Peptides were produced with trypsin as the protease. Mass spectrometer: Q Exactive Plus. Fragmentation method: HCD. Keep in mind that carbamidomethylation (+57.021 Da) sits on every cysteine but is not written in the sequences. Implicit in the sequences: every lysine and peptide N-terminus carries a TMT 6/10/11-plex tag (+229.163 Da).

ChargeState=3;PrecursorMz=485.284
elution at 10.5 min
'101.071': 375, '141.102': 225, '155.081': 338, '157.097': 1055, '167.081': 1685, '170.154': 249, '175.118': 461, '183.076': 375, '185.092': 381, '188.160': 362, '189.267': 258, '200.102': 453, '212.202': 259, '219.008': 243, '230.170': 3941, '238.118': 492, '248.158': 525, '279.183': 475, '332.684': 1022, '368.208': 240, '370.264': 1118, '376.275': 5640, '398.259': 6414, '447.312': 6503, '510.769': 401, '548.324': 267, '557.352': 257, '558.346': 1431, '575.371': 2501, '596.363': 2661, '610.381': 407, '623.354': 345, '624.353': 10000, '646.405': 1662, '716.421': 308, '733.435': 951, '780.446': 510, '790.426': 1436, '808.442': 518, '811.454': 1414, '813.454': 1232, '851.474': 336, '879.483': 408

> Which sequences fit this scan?
PAPEPSAQAK
Certainty: 99%

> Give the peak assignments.
- immonium Q, 101.07
- int(PS-CO), 157.10
- int(PS-H2O), 167.08
- int(PS), 185.09
- int(AQ), 200.10
- tag ion, 230.17
- a2, 370.26
- y1, 376.28
- b2, 398.26
- y2, 447.31
- y3-NH3, 558.35
- y3, 575.37
- a4, 596.36
- b4, 624.35
- y4, 646.41
- y5-NH3, 716.42
- y5, 733.44
- a6, 780.45
- b6-H2O, 790.43
- b6, 808.44
- y6-NH3, 813.45
- a7, 851.47
- b7, 879.48

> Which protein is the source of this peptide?
Dihydrolipoamide acetyltransferase component of pyruvate dehydrogenase complex (EKJ_15460, A0A3T1CI89), residues 144 to 153; the same sequence is also encoded elsewhere (other genes: 1).

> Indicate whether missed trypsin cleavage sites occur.
Zero missed sites.

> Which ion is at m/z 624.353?
Identity of m/z 624.353: b4 - the first 4 residues (PAPE), charge 1+.

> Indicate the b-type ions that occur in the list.
b2, b4, b6 and b7.